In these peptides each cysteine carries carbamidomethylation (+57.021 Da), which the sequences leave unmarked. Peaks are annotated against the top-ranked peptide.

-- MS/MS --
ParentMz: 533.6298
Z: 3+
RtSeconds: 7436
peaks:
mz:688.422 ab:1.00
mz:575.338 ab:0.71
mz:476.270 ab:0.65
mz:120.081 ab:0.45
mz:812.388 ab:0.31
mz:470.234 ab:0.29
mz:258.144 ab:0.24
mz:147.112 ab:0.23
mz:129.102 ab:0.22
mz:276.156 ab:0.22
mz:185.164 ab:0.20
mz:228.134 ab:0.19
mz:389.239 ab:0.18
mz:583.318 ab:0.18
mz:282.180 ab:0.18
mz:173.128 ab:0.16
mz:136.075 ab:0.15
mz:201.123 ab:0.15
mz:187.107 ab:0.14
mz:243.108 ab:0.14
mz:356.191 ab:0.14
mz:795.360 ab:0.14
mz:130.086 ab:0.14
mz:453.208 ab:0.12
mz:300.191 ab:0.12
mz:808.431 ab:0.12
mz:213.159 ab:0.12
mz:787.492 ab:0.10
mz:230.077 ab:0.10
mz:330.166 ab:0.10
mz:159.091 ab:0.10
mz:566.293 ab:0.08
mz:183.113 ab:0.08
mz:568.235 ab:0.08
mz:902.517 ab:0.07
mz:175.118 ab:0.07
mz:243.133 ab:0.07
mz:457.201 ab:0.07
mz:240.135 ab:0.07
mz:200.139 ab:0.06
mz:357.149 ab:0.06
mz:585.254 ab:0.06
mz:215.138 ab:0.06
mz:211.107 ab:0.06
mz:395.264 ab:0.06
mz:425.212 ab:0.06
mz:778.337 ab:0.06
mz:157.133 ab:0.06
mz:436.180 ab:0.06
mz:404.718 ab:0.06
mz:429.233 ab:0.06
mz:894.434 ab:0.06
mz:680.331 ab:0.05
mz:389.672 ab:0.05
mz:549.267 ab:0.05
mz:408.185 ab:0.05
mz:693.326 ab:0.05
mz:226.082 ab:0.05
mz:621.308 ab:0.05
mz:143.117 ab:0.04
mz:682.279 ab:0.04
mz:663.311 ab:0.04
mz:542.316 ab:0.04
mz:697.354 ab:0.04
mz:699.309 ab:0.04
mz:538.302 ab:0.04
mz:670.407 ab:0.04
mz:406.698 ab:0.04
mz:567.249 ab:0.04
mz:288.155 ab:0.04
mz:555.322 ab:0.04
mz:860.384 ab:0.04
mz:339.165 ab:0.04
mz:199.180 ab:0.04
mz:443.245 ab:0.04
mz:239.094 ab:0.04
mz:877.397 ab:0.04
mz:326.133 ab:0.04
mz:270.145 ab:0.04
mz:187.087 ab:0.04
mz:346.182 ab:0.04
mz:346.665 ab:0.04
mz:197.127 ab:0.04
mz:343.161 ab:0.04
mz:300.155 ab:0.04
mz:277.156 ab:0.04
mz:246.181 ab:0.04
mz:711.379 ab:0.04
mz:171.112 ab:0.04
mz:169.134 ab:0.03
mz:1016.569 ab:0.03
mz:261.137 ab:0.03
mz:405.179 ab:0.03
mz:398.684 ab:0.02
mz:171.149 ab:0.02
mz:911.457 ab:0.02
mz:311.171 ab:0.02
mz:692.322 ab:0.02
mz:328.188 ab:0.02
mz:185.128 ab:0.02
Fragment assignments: 147.112: y1 +K, 276.156: y2 +E, 389.239: y3 +L, 476.270: y4 +S, 575.338: y5 +V, 688.422: y6 +L, 787.492: y7 +V, 902.517: y8 +D, 1016.569: y9 +N, 228.134: b2 +LN, 356.191: b3 +Q, 470.234: b4 +N, 583.318: b5 +L, 697.354: b6 +N, 812.388: b7 +D, 911.457: b8 +V, 129.102: y1-H2O, 130.086: y1-NH3, 258.144: y2-H2O, 670.407: y6-H2O, 443.245: y8-NH3^2+, 211.107: b2-NH3, 339.165: b3-NH3, 453.208: b4-NH3, 566.293: b5-NH3, 680.331: b6-NH3, 795.360: b7-NH3, 894.434: b8-NH3, 200.139: a2, 555.322: a5, 173.128: SL-CO internal, 183.113: SL-H2O internal, 185.164: VL-CO internal, 187.107: VS internal, 201.123: SL internal, 213.159: VL internal, 215.138: LE-CO internal, 230.077: ND internal, 243.108: NQ internal, 243.133: LE internal, 282.180: LVS-H2O internal, 300.191: LVS internal, 328.188: DVL internal, 330.166: SLE internal, 343.161: LND internal, 357.149: NQN internal, 429.233: VSLE internal, 457.201: NLND internal
What it could be: {"LNQNLNDVLVSLEK": "99%"}
Mods: none
Formula: C69H119N19O24
Theoretical neutral mass: 1597.8675 Da
Error: +0.0 ppm
Explained intensity: 73%
Cleavages seen: 12 of 13
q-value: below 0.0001
Species: Mus musculus

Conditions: The sample was prepared from Mus musculus. Experimental condition: material: whole brain; genotype: wild type (Grb2 fl/fl control). Proteins were proteolysed with trypsin. Instrument: Q Exactive Plus; fragmentation: HCD.